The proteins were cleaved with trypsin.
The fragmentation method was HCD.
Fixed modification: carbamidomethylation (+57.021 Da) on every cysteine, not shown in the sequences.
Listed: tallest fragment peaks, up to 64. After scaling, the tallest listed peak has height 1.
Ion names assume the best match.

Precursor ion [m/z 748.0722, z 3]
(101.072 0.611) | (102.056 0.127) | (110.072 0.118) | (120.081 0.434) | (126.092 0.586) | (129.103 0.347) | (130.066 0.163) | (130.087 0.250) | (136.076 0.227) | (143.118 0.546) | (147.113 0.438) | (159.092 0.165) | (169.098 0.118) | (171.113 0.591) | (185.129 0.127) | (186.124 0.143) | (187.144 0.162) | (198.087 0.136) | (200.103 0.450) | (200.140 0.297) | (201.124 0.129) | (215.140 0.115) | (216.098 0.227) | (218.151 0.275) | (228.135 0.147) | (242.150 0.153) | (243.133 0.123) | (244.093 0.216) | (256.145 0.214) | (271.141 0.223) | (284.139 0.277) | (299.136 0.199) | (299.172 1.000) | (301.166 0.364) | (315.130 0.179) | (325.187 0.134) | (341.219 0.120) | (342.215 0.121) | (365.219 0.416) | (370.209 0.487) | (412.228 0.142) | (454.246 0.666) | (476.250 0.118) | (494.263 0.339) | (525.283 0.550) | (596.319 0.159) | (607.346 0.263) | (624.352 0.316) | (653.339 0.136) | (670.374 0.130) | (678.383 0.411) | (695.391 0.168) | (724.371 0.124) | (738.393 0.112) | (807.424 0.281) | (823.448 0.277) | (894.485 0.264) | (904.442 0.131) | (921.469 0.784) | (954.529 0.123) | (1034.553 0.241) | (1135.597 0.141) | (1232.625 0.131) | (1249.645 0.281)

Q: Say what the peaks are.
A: y1 +K = 147.113, y2 +A = 218.151, y3 +F = 365.219, y4 +E = 494.263, y5 +L = 607.346, y6 +A = 678.383, y7 +E = 807.424, y8 +N = 921.469, y9 +L = 1034.553, y10 +T = 1135.597, y11 +N = 1249.645, b2 +VA = 171.113, b3 +Q = 299.172, b4 +A = 370.209, b6 +PW = 653.339, b7 +K[+42.0106] = 823.448, b7^2+ = 412.228, b8 +A = 894.485, y1-H2O = 129.103, y1-NH3 = 130.087, y2-H2O = 200.140, y2-NH3 = 201.124, y4-H2O = 476.250, y8-NH3 = 904.442, y11-NH3 = 1232.625, b11-NH3^2+ = 596.319, a2 = 143.118, a4 = 342.215, AP internal = 169.098, AL internal = 185.129, TL-CO internal = 187.144, NT-H2O internal = 198.087, AQ internal = 200.103, TL internal = 215.140, NT internal = 216.098, LN internal = 228.135, K[+42.0106]A internal = 242.150, LE internal = 243.133, NE internal = 244.093, PW-CO internal = 256.145, AQA internal = 271.141, PW internal = 284.139, NEA internal = 315.130, K[+42.0106]AV internal = 341.219, PWK[+42.0106] internal = 454.246, APWK[+42.0106] internal = 525.283, PWK[+42.0106]AV internal = 624.352, PWK[+42.0106]AVN internal = 738.393, immonium Q = 101.072, immonium E = 102.056, immonium F = 120.081, immonium K(ac)-NH3 = 126.092, immonium W = 159.092

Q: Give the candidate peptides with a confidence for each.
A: VAQAPWK[+42.0106]AVNTLNEALEFAK, probability 0.99